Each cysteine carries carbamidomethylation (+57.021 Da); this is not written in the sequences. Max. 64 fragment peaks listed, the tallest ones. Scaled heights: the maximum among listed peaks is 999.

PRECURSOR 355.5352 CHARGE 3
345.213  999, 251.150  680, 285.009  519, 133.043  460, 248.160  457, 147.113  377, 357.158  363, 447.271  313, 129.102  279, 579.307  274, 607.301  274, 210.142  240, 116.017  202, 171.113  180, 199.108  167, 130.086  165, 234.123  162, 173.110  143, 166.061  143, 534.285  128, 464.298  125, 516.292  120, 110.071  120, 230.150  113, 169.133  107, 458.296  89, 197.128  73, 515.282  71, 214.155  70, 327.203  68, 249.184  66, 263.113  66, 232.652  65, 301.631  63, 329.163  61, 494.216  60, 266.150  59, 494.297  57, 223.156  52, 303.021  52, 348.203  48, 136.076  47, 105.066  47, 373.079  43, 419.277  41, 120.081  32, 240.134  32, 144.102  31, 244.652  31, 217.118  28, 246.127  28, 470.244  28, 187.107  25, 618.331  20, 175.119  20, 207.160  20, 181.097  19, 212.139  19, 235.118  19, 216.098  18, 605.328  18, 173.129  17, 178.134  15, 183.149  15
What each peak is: 147.113 = y1 +K, 248.160 = y2 +T, 345.213 = y3 +P, 173.110 = y3^2+, 458.296 = y4 +L, 618.331 = y5 +C, 251.150 = b2 +IH, 348.203 = b3 +P, 447.271 = b4 +V, 607.301 = b5 +C, 129.102 = y1-H2O, 130.086 = y1-NH3, 230.150 = y2-H2O, 327.203 = y3-H2O, 223.156 = a2, 419.277 = a4, 579.307 = a5, 169.133 = int. PV-CO, 171.113 = int. PT-CO, 181.097 = int. PT-H2O, 197.128 = int. PV, 199.108 = int. PT, 235.118 = int. HP, 357.158 = int. PVC, 470.244 = int. PVCL, 494.216 = int. HPVC, 110.071 = imm(H), 133.043 = imm(C(cam))
Best hit: IHPVCLPTK (0.99)
Modified residues: only the fixed ones
Molecular formula: C48H81N13O12S
Precursor mass error: -1.0 ppm
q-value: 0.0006
Cleavage: one end was not made by the enzyme

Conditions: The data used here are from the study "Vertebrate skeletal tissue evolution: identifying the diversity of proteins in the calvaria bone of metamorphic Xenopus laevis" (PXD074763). Sample organism: Xenopus laevis. Sample details: material: calvaria bone (frontoparietal); time: stage NF60 (metamorphic tadpole). Proteins were digested with trypsin. Acquisition instrument: Q Exactive HF-X. Note that fragments of known charge are reported as if singly charged.